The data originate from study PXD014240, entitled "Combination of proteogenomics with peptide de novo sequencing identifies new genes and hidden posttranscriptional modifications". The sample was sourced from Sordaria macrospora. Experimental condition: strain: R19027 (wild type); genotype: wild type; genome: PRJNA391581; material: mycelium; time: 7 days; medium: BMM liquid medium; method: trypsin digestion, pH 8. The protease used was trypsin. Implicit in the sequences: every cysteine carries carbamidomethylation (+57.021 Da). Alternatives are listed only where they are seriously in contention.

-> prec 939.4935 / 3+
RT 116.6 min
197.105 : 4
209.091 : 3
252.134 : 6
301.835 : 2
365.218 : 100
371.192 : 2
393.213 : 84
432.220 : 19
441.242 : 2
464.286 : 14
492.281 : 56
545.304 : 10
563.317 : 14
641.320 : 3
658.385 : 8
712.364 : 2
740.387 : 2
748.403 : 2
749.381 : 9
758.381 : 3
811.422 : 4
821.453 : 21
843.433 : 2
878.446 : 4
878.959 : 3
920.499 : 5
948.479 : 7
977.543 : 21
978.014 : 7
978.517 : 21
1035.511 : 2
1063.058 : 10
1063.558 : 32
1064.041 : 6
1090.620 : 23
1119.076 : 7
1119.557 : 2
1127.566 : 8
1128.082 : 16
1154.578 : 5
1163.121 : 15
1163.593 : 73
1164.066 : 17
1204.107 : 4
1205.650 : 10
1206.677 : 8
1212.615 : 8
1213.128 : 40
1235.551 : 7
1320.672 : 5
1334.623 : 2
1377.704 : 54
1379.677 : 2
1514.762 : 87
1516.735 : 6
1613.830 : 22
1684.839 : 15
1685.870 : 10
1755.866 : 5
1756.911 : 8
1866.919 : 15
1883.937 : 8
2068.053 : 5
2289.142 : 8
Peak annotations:
- 209.091: b2
- 252.134: a3
- 365.218: a4
- 371.192: internal AEGL
- 393.213: b4
- 432.220: y4
- 464.286: a5
- 492.281: b5
- 545.304: y5
- 563.317: b6
- 658.385: y6
- 740.387: b16-17^2+
- 749.381: b8
- 821.453: y7
- 878.446: y17^2+
- 977.543: y9
- 978.014: y19^2+
- 1063.058: y21^2+
- 1090.620: y10
- 1119.076: y22-17^2+
- 1127.566: y22^2+
- 1128.082: b23-17^2+
- 1154.578: y23-17^2+
- 1204.107: y24-17^2+
- 1205.650: y11
- 1212.615: y24^2+
- 1213.128: b25-17^2+
- 1320.672: y12
- 1377.704: y13
- 1514.762: y14
- 1613.830: y15
- 1684.839: y16
- 1866.919: y18-17
- 1883.937: y18
- 2068.053: y20
Peptide: [-17.0265]-QPAIVAEGLAQAAVHGDDIGVYLLGAER
Assignment confidence: very high, 99%
Molecular formula: C125H198N34O40
Bond coverage: 21 of 27
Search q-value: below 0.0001
Protein: HypA protein (SMACR_02639, A0A8S9A2Q6)
Position in protein: 252-279
Measured neutral mass: 2815.459 Da
Order not fixed by the main ion series: Q1-P2, A3-I4, G20-V21, G25-R28